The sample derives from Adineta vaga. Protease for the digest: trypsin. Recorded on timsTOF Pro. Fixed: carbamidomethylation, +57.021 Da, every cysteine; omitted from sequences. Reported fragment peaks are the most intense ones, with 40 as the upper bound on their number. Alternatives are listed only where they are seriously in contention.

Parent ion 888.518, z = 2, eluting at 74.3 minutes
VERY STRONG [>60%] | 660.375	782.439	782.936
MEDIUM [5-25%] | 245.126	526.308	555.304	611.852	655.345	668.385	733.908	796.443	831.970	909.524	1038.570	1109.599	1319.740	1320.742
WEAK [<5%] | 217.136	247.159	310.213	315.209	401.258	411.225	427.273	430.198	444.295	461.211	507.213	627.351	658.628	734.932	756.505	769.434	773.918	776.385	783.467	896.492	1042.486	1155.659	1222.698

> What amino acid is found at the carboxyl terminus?
It is arginine (R).

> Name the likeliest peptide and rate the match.
IVPFPLAELQSHVVAR
Confidence: firm, 99%

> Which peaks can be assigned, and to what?
mz,ion
782.94,y14^2 M+1
782.44,y14^2
660.38,y12^2
796.44,y7
1320.74,y12 M+1
1319.74,y12
668.39,y6
733.91,y13^2
831.97,y15^2
1109.60,y10
1038.57,y9
611.85,y11^2
909.52,y8
655.35,internal-PFPLAE
555.30,y10^2
310.21,b3
773.92,y14-17^2
427.27,y4-17
444.30,y4
1222.70,y11
411.23,internal-PLAE

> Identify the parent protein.
Flavin-containing monooxygenase (XAT740_LOCUS39917, A0A815TNY5, Adineta ricciae), residues 344 to 359.

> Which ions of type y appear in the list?
y4, y6, y7, y8, y9, y10, y11, y12, y13, y14 and y15.

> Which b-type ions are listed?
b3.